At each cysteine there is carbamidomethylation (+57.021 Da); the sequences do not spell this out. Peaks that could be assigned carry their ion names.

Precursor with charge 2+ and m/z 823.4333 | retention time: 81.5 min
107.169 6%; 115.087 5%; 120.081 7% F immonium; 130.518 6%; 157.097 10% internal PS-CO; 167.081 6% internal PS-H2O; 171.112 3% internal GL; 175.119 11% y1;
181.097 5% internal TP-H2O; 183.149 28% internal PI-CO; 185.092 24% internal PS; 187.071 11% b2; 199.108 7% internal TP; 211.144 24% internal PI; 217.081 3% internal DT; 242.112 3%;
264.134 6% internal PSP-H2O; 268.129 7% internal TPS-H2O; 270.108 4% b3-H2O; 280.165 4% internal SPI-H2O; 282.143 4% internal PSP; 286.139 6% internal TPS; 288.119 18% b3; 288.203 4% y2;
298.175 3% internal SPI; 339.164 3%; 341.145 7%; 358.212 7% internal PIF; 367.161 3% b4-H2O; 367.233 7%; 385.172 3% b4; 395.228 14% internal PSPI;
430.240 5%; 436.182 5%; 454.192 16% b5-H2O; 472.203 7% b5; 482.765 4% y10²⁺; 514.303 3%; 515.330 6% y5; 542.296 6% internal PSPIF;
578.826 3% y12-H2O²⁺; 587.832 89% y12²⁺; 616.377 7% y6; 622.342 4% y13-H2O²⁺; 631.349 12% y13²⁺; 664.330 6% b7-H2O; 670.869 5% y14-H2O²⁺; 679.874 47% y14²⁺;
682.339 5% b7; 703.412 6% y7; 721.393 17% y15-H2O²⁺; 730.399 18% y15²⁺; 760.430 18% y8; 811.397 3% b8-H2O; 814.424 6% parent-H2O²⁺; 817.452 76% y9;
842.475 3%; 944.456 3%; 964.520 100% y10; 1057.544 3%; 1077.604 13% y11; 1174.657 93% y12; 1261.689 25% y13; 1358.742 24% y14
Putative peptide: ADTPSPIFGGSTGGLLR - near certain, 99%
Chemical formula: C72H116N20O24 | Error: +3.0 ppm | Intensity explained: 93% | Bond coverage: 13 of 16 | Precursor neutral mass: 1644.852 Da | Order not fixed by the main ion series: A1-D2, G13-L15

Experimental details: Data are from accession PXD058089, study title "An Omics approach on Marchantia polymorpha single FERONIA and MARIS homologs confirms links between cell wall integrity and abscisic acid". In terms of species, the sample is from Marchantia polymorpha. Sample details: run type: fraction series; material: thallus with rhizoids; pooled conditions: Tak-1, Tak-2, Mpfer-1, Mpmri-1; extract: strong cation exchange fractionation; fraction: SCX fraction 5. Protein cleavage by trypsin. Instrument used: Q Exactive Plus. Fragmentation used: HCD.